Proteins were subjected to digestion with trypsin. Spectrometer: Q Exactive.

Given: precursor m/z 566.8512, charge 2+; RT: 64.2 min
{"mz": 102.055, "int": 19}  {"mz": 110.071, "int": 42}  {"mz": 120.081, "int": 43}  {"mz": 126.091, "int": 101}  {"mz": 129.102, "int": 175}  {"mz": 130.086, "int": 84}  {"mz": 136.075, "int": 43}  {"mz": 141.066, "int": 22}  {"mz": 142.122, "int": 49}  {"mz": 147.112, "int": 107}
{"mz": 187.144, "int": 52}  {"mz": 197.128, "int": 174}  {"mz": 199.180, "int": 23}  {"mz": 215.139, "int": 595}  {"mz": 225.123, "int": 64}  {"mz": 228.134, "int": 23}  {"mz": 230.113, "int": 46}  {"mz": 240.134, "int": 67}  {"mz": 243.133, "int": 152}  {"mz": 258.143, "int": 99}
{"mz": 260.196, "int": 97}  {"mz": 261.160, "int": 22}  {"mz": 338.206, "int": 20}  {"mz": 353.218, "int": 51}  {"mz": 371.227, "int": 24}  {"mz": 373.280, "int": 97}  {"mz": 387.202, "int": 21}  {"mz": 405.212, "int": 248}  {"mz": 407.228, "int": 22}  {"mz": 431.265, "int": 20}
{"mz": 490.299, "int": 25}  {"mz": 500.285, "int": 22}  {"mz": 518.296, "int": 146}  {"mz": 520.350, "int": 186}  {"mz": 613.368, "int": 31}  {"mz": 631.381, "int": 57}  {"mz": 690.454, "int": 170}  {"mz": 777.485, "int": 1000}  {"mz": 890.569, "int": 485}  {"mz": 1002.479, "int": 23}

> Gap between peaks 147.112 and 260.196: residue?
Gap of 113.084 observed, consistent with residue mass 113.084 for leucine or isoleucine (L/I).

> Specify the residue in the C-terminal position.
Lysine, i.e. K.

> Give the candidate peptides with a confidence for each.
ELISK(+42.01)FLLK, confident

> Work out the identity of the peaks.
147.112 y1, 260.196 y2, 373.280 y3, 520.350 y4, 690.454 y5, 777.485 y6, 890.569 y7, 243.133 b2, 129.102 y1-H2O, 130.086 y1-NH3, 225.123 b2-H2O, 338.206 b3-H2O, 102.055 a1, 215.139 a2, 240.134 int. SK(+42.01)-H2O, 258.143 int. SK(+42.01), 261.160 int. FL, 353.218 int. ISK(+42.01)-H2O, 371.227 int. ISK(+42.01), 387.202 int. SK(+42.01)F-H2O, 405.212 int. SK(+42.01)F, 431.265 int. K(+42.01)FL, 518.296 int. ISK(+42.01)F, 120.081 imm(F), 126.091 imm(K(ac)-NH3)

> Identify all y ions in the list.
y1, y2, y3, y4, y5, y6 and y7.

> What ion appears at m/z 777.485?
The peak at m/z 777.485 is y6: the last 6 residues (SKFLLK), charge 1+.

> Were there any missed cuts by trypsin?
Count: 0.